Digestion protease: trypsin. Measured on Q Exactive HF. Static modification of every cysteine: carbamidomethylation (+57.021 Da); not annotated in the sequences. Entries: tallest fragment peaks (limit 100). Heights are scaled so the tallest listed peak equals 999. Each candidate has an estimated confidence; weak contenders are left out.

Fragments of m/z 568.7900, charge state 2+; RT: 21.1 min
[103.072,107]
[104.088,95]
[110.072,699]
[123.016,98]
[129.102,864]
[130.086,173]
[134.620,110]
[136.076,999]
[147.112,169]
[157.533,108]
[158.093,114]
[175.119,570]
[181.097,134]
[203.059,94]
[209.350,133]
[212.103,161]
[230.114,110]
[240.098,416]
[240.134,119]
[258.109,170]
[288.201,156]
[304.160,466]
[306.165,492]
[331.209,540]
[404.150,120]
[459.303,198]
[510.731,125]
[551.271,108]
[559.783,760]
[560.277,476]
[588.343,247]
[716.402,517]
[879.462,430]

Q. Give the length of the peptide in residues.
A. Residues: 9.

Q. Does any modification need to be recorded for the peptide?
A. No, none to report.

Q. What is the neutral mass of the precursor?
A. With 1.00728 as the proton mass, (m/z − 1.00728) × 2 = 1135.565 Da.

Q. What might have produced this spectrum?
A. QEYQEKGVR (prob. 99%)

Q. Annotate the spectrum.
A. 136.076: imm. Y; 158.093: y1-NH3+; 175.119: y1+; 230.114: a2+; 240.098: b2-H2O+; 258.109: b2+; 331.209: y3+; 404.150: b3-NH3+; 459.303: y4+; 559.783: p-H2O++; 560.277: p-NH3++; 588.343: y5+; 716.402: y6+; 879.462: y7+

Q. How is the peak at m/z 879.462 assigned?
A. The peak at m/z 879.462 is y7+: the last 7 residues (YQEKGVR), charge 1+.